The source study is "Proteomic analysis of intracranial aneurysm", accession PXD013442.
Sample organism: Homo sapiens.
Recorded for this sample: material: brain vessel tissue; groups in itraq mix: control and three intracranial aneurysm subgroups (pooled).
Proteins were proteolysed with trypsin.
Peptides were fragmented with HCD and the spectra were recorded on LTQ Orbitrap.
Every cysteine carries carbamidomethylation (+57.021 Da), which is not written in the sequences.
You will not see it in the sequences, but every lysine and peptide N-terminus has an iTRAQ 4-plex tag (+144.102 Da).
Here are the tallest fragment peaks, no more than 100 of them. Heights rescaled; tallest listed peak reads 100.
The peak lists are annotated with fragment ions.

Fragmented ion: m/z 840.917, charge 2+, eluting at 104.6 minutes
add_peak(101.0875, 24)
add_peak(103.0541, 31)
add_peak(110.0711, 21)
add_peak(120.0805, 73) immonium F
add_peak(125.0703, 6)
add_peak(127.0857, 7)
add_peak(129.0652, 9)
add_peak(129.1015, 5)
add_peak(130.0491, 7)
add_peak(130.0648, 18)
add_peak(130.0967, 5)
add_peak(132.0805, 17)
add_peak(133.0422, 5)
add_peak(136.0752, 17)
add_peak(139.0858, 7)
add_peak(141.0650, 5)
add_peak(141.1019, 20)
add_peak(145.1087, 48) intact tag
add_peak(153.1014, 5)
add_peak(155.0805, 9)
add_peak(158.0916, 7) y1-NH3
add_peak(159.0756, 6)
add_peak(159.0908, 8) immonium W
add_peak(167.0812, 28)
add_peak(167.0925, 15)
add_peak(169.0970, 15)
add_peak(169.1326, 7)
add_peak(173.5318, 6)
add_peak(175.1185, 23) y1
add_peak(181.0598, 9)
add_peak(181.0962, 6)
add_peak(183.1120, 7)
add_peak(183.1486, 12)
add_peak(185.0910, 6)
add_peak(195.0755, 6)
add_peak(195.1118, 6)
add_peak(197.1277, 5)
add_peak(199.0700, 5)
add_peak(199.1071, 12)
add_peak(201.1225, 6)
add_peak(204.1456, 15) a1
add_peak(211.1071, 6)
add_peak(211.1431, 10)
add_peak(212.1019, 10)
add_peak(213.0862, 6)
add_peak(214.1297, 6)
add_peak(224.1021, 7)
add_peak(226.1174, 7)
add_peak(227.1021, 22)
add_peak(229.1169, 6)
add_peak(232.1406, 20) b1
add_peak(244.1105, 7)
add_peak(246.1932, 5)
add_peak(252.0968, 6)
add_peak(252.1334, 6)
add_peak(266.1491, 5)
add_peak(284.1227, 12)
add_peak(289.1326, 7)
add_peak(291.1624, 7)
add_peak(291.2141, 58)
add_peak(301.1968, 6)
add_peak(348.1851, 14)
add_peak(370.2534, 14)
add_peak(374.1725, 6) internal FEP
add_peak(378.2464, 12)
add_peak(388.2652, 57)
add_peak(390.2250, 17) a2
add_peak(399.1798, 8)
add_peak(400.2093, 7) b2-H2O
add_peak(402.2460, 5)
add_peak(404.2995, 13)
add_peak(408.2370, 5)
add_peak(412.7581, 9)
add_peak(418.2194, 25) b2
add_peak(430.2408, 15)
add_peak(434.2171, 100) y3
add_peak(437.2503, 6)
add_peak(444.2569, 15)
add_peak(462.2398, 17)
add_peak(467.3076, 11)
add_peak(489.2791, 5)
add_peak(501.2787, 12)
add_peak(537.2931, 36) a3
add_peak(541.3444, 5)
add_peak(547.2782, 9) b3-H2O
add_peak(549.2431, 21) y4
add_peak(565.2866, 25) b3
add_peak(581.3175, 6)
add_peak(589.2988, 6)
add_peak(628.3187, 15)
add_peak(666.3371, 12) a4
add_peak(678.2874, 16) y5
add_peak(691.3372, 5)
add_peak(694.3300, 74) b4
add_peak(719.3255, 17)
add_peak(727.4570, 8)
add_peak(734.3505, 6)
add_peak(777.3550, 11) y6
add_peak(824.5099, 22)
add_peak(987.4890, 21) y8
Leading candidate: SWFEPLVEDMQR
Match probability: 0.99
Formula: C73[13C]3H113N18[15N]O22S; Monoisotopic mass: 1679.8099 Da; Cleavages seen: 9 of 11; Organism: Homo sapiens; Observed mass: 1679.819 Da; Order taken from the database: P5-L6, M10-Q11